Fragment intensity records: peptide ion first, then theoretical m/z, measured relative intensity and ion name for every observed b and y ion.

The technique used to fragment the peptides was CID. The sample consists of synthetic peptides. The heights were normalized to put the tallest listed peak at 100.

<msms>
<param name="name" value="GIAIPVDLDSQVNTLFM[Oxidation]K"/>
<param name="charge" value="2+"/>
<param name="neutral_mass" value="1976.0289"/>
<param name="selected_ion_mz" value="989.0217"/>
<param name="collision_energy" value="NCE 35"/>
<mz>294.148 355.234 441.217 452.287 542.279 551.355 554.301 599.792 655.348 656.334 666.382 713.848 763.382 769.391 779.466 811.908 868.450 868.460 894.493 960.511 996.518 1083.550 1109.584 1198.577 1208.652 1311.661 1322.695 1423.743 1426.688 1525.757 1536.827 1622.809 1683.895 1735.894 1806.931 1830.931</mz>
<intensity>1 7 10 1 1 3 4 1 5 3 3 1 1 11 7 100 30 30 5 1 2 8 3 10 7 5 3 3 6 2 6 46 2 1 1 1</intensity>
<assignment>"y2" "b4" "y3" "b5" "y9++" "b6" "y4" "y10++" "y5" "y11++" "b7" "y12++" "y13++" "y6" "b8" "y14++" "y15++" "y7" "b9" "y17++" "y8" "y9" "b11" "y10" "b12" "y11" "b13" "b14" "y12" "y13" "b15" "y14" "b16" "y15" "y16" "b17"</assignment>
</msms>

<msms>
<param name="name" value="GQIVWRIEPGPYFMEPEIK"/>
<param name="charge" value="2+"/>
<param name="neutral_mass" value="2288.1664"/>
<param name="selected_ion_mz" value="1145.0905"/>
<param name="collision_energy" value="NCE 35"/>
<mz>389.239 398.240 486.292 540.303 577.284 584.319 615.335 617.341 654.321 698.872 718.842 740.420 746.375 772.406 775.384 837.927 853.435 853.504 893.444 902.448 950.974 982.547 996.008 1052.550 1056.507 1072.038 1079.600 1116.580 1136.621 1153.560 1210.581 1233.674 1307.634 1396.737 1436.677 1543.806 1549.761 1674.846 1705.862 1803.889 1891.941 1900.941 1991.010</mz>
<intensity>1 2 37 2 1 2 3 2 1 1 1 11 7 3 1 2 13 13 7 5 1 100 6 6 2 6 4 1 15 2 4 1 57 10 5 12 5 12 3 52 2 1 1</intensity>
<assignment>"y3" "b4" "y4" "b9++" "y9++" "b5" "y5" "b11++" "y11++" "b12++" "y12++" "b6" "y6" "b13++" "y13++" "b14++" "y14++" "b7" "y7" "b15++" "b16++" "b8" "y16++" "y17++" "y8" "b18++" "b9" "y18++" "b10" "y9" "y10" "b11" "y11" "b12" "y12" "b13" "y13" "b14" "y14" "b15" "y15" "b16" "y16"</assignment>
</msms>

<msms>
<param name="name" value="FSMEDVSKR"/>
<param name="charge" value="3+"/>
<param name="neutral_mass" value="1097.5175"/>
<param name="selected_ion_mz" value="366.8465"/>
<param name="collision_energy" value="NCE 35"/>
<mz>152.111 175.119 195.627 235.108 245.161 302.674 390.246 432.716 476.232 489.314 495.191 604.341 610.218 733.384</mz>
<intensity>1 1 1 16 10 5 3 100 72 2 1 1 2 1</intensity>
<assignment>"y2++" "y1" "y3++" "b2" "y4++" "y5++" "y3" "y7++" "y8++" "y4" "b4" "y5" "b5" "y6"</assignment>
</msms>

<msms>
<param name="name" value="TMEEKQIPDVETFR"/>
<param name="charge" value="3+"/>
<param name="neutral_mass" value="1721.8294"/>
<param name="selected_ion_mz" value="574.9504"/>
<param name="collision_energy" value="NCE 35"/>
<mz>175.119 233.095 276.642 322.187 326.177 362.138 374.171 383.690 423.235 430.713 432.217 479.239 488.759 491.181 536.753 552.278 586.287 616.835 619.276 650.808 651.346 681.357 701.332 745.878 747.334 766.373 811.398 860.418 863.426 957.471 976.510 1072.498 1171.566</mz>
<intensity>1 6 1 1 1 1 2 1 9 10 100 3 4 2 3 12 3 2 2 8 8 7 1 62 23 5 1 38 34 1 1 1 1</intensity>
<assignment>"y1" "b2" "y4++" "y2" "y5++" "b3" "b6++" "y6++" "y3" "b7++" "y7++" "b8++" "y8++" "b4" "b9++" "y4" "b10++" "y10++" "b5" "b11++" "y5" "y11++" "b12++" "y12++" "b6" "y6" "y13++" "b7" "y7" "b8" "y8" "b9" "b10"</assignment>
</msms>

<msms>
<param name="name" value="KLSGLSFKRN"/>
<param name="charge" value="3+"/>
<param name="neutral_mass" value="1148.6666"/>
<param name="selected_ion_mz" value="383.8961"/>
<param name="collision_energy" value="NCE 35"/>
<mz>133.061 145.085 209.132 242.186 250.166 282.666 289.162 293.682 326.182 329.218 382.724 386.240 411.235 417.257 431.263 454.751 499.324 511.293 564.325 586.356 651.357 733.424 764.441 821.463 861.519 908.495</mz>
<intensity>1 1 1 1 1 4 2 1 5 1 1 1 5 5 1 92 2 100 4 1 3 1 1 1 1 1</intensity>
<assignment>"y1" "y2++" "y3++" "b2" "b5++" "y4++" "y2" "b6++" "y5++" "b3" "y6++" "b4" "y7++" "y3" "b8++" "y8++" "b5" "y9++" "y4" "b6" "y5" "b7" "y6" "y7" "b8" "y8"</assignment>
</msms>

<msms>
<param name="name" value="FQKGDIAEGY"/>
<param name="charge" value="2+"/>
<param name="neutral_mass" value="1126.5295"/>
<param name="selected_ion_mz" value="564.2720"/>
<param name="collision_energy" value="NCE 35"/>
<mz>182.081 239.103 276.134 345.184 368.145 380.703 404.229 426.709 439.182 445.224 461.251 473.735 490.738 552.266 576.278 667.293 689.362 724.315 760.399 852.410 889.441 946.463 980.468</mz>
<intensity>26 60 31 1 16 3 5 1 31 22 4 61 3 10 13 1 59 11 60 53 100 30 2</intensity>
<assignment>"y1" "y2" "b2" "b6++" "y3" "b7++" "b3" "y8++" "y4" "b8++" "b4" "b9++" "y9++" "y5" "b5" "y6" "b6" "y7" "b7" "y8" "b8" "b9" "y9"</assignment>
</msms>

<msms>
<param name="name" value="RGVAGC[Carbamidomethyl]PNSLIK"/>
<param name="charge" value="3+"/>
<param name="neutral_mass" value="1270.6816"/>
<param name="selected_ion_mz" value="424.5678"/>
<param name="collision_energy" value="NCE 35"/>
<mz>147.113 157.103 187.144 214.130 221.132 230.660 260.197 287.682 301.147 313.198 336.208 349.674 373.281 384.235 406.695 416.223 441.257 444.734 450.211 460.313 480.253 506.753 529.787 558.298 563.295 574.356 601.287 671.409 812.383 831.439 888.461 959.498 1012.499</mz>
<intensity>4 1 3 1 6 1 1 29 87 2 28 1 1 9 6 7 13 3 1 2 1 5 1 1 17 1 18 100 1 1 1 1 1</intensity>
<assignment>"y1" "b3++" "y3++" "b2" "b5++" "y4++" "y2" "y5++" "b6++" "b3" "y6++" "b7++" "y3" "b4" "b8++" "y7++" "b5" "y8++" "b9++" "y4" "y9++" "b10++" "y10++" "y11++" "b11++" "y5" "b6" "y6" "b8" "y7" "y8" "y9" "b10"</assignment>
</msms>

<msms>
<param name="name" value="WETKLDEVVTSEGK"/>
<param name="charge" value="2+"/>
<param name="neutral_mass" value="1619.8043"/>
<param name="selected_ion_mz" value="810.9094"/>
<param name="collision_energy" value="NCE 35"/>
<mz>316.129 333.177 360.200 417.177 420.209 424.722 482.235 501.251 521.257 545.272 550.785 601.309 602.825 620.325 644.825 653.348 658.356 709.346 717.870 719.393 737.857 773.383 848.436 902.425 963.463 1001.494 1076.547 1100.562 1201.610 1204.642 1288.642 1305.690 1417.685 1434.732 1474.706</mz>
<intensity>8 4 1 10 14 1 1 1 30 5 1 1 13 29 13 79 17 11 9 20 3 20 31 10 75 16 100 25 10 20 6 35 13 2 4</intensity>
<assignment>"b2" "y3" "y7++" "b3" "y4" "y8++" "y9++" "b8++" "y5" "b4" "b9++" "b10++" "y11++" "y6" "b11++" "y12++" "b5" "b12++" "y13++" "y7" "b13++" "b6" "y8" "b7" "y9" "b8" "y10" "b9" "b10" "y11" "b11" "y12" "b12" "y13" "b13"</assignment>
</msms>